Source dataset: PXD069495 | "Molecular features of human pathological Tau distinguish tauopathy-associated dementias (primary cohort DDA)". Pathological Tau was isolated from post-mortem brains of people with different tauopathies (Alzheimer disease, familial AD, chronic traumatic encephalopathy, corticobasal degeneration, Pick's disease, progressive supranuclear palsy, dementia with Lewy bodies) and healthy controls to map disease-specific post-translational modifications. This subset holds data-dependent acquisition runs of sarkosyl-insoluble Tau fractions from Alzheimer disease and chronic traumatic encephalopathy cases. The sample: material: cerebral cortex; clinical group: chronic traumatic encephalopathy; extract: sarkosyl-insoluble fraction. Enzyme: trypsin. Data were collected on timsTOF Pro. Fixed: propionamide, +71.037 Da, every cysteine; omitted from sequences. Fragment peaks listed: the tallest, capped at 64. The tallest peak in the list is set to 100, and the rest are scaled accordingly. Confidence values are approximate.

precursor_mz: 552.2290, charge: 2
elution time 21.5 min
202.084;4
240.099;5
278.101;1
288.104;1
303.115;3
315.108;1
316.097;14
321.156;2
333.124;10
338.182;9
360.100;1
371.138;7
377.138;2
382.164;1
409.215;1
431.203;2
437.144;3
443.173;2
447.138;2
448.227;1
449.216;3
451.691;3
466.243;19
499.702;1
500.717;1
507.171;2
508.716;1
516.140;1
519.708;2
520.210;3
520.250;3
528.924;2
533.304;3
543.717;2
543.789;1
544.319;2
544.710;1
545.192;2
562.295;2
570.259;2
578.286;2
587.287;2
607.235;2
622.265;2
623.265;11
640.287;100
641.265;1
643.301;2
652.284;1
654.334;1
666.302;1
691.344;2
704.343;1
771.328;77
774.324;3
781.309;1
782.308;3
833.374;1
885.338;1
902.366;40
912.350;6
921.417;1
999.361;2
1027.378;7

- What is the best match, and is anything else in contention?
  SNMMCQYR (0.99)

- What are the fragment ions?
  b_2 (202.084) | internal-CQ (303.115) | b_3-H2O (315.108) | b_3-NH3 (316.097) | y_2-NH3 (321.156) | b_3 (333.124) | y_2 (338.182) | y_6-NH3^2+ (443.173) | b_4-NH3 (447.138) | y_3-NH3 (449.216) | y_6^2+ (451.691) | y_3 (466.243) | y_7^2+ (508.716) | p-NH3^2+ (543.717) | y_4-NH3 (623.265) | y_4 (640.287) | y_5 (771.328) | y_6-NH3 (885.338) | y_6 (902.366)